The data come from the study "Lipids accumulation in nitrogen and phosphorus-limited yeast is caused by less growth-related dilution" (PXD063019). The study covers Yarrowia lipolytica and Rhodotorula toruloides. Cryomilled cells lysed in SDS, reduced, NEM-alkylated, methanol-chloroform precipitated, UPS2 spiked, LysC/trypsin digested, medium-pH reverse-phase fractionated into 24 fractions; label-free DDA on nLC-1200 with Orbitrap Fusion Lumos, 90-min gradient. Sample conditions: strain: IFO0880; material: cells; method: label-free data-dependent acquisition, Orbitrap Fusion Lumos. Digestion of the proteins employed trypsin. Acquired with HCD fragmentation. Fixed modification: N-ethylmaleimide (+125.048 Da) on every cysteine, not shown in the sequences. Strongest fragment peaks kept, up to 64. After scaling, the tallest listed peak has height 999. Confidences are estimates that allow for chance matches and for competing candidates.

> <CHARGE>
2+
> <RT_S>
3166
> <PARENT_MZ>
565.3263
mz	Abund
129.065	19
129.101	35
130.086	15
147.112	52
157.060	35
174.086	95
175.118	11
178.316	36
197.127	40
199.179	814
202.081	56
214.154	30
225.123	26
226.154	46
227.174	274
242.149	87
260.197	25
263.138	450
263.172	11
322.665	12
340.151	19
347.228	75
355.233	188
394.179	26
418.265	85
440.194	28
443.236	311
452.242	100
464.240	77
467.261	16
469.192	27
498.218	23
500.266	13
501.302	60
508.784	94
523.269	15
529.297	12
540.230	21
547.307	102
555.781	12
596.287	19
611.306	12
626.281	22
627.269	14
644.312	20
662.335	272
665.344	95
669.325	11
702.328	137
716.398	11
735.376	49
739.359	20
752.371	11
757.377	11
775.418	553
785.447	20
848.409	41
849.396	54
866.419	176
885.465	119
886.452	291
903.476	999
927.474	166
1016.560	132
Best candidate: IIQLDEASIK
How sure: 0.99
Other candidates: n/a
Modified residues: none
Elemental formula: C50H88N12O17
Theoretical neutral mass: 1128.6390 Da
Precursor error: -0.9 ppm
Matched intensity: 70%
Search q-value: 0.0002
Taxon: Rhodotorula toruloides
Order not shown by the fragments: none
Assignments: 147.112 [y1 +K], 260.197 [y2 +I], 347.228 [y3 +S], 418.265 [y4 +A], 547.307 [y5 +E], 662.335 [y6 +D], 775.418 [y7 +L], 903.476 [y8 +Q], 452.242 [y8^2], 1016.560 [y9 +I], 508.784 [y9^2], 227.174 [b2 +II], 355.233 [b3 +Q], 129.101 [y1-18], 130.086 [y1-17], 529.297 [y5-18], 322.665 [y6-18^2], 885.465 [y8-18], 886.452 [y8-17], 443.236 [y8-18^2], 500.266 [y9-17^2], 199.179 [a2], 214.154 [int(IQ-28)], 242.149 [int(IQ)]